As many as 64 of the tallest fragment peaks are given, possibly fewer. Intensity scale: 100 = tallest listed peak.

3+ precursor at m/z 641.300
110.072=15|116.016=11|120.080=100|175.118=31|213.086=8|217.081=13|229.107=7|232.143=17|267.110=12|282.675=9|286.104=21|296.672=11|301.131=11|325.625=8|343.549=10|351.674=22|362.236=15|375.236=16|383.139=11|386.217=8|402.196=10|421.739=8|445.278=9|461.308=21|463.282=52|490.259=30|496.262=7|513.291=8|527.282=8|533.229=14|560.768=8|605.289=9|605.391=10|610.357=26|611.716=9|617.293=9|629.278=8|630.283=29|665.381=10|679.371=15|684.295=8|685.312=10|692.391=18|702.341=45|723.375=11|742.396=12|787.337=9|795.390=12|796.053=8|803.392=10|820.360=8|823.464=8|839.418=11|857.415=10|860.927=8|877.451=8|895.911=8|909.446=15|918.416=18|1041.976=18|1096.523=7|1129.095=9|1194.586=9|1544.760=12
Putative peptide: [TMTpro]-GTFC[Carbamidomethyl]SFDTPDDSIR
Confidence: firm
Elemental formula: C76[13C]7H125N19[15N]2O29S
Calculated mass: 1920.8848 Da
Matched intensity: 46%
Bond coverage: 11 of 13
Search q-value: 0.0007
Protein match: 4-aminobutyrate aminotransferase, mitochondrial (ABAT, P80404)
Organism: Homo sapiens
Measured neutral mass: 1920.878 Da
Order not fixed by the main ion series: C4-S5, S12-I13
Peaks accounted for: 175.12 y1, 375.24 y3, 490.26 y4, 605.29 y5, 702.34 y6, 351.67 y6 2+, 803.39 y7, 402.20 y7 2+, 918.42 y8, 362.24 b1, 463.28 b2, 610.36 b3, 857.42 b5, 685.31 y6-NH3, 445.28 b2-H2O, 213.09 int. PD, 217.08 int. DT, 120.08 immonium F

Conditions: The material is from Homo sapiens. Sample details: run type: fraction series; material: spinal cord tissue; extract: high-pH reversed-phase peptide fraction; fraction: 54. The enzyme used for digestion was trypsin. Precursors were fragmented using HCD; instrument: Orbitrap Astral.